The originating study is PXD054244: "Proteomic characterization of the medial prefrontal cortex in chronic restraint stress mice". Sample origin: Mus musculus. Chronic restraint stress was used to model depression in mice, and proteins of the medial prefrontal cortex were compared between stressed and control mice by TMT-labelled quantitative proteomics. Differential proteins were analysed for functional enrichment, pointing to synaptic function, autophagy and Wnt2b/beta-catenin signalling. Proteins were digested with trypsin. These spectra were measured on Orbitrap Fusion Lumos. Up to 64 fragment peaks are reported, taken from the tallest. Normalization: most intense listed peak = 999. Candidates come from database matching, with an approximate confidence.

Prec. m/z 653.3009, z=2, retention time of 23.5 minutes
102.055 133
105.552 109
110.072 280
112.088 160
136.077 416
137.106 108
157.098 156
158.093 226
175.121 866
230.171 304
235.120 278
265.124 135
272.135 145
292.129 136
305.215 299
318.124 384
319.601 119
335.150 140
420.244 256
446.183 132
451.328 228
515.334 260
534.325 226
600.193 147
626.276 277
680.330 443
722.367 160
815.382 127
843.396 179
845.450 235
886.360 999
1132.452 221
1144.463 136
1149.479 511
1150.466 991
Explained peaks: imm(E) at 102.055, imm(R-NH3) at 112.088, imm(Y) at 136.077, y1-NH3+ at 158.093, y1+ at 175.121, int(YQ) at 292.129, tag ion at 305.215, y2-NH3+ at 318.124, y2+ at 335.150, b1+ at 420.244, y3-NH3+ at 446.183, y4+ at 626.276, b3+ at 680.330, b4+ at 843.396, y6+ at 886.360
Proposed peptide: (+304.21)-DMEYQC(+57.02)R
Estimated confidence: high
Modified residues: a TMTpro tag on the N-terminus and carbamidomethylation on C6
Chemical formula: C47[13C]7H85N13[15N]2O18S2
Monoisotopic mass: 1304.5814 Da
Cleavages seen: 5 of 6
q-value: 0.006
Observed mass: 1304.587 Da